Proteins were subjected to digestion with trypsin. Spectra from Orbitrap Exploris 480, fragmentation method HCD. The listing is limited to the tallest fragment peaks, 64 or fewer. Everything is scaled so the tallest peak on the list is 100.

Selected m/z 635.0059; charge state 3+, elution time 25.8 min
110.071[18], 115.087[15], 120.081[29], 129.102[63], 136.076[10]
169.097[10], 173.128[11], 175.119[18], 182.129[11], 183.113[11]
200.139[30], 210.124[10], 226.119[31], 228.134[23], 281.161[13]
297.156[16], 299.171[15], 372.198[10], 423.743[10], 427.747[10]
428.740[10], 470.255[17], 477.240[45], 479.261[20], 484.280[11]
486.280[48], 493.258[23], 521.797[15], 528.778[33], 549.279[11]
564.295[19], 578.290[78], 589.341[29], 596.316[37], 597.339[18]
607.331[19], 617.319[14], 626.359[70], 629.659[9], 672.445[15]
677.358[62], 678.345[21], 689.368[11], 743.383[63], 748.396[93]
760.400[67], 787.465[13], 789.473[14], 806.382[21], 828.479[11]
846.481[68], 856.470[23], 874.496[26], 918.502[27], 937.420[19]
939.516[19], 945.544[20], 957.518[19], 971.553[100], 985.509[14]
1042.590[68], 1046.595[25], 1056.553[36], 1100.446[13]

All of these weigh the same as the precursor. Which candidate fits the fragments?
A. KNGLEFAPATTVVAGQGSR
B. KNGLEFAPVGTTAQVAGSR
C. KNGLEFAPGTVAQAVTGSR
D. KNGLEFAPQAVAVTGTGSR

Selected: D, KNGLEFAPQAVAVTGTGSR. How many b and y ions does each candidate match? 3 for A, 3 for B, 3 for C and 12 for D.

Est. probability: 99%
Fragment matches:
Imm-F 120.081
y1 175.119
b2-NH3 226.119
int APQ 297.156
y5 477.240
b9++ 493.258
b10++ 528.778
y6 578.290
y7 677.358
b6 689.368
y8 748.396
b7 760.400
y10 918.502
a9 957.518
b9 985.509
b10 1056.553
Likely co-fragmented peptide: QVAPSDATVLIR (2+), giving b2 228.134, b3 299.171, y6 672.445, y7 787.465, y8 874.496, y9 971.553, y10 1042.590